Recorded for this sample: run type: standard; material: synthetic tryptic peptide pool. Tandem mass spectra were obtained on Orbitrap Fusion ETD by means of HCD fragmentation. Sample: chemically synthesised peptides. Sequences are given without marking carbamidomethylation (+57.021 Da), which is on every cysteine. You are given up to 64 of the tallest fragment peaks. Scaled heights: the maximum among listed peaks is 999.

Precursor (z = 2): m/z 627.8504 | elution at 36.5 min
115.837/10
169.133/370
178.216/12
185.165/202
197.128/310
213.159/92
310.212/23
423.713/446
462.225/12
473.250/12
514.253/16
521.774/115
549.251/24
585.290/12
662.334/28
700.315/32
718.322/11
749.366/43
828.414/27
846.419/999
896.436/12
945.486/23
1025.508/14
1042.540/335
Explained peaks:
549.25  y5
662.33  y6
749.37  y7
846.42  y8
423.71  y8(2+)
945.49  y9
473.25  y9(2+)
1042.54  y10
521.77  y10(2+)
213.16  b2
310.21  b3
828.41  y8-H2O
1025.51  y10-NH3
185.17  a2
169.13  int VP-CO
197.13  int VP
514.25  int PSLSE
585.29  int PSLSEA
Best candidate: LVPVPSLSEADK, 0.99
Elemental formula: C56H95N13O19
Calculated mass: 1253.6867 Da
Precursor mass error: -0.4 ppm
Bond coverage: 6 of 11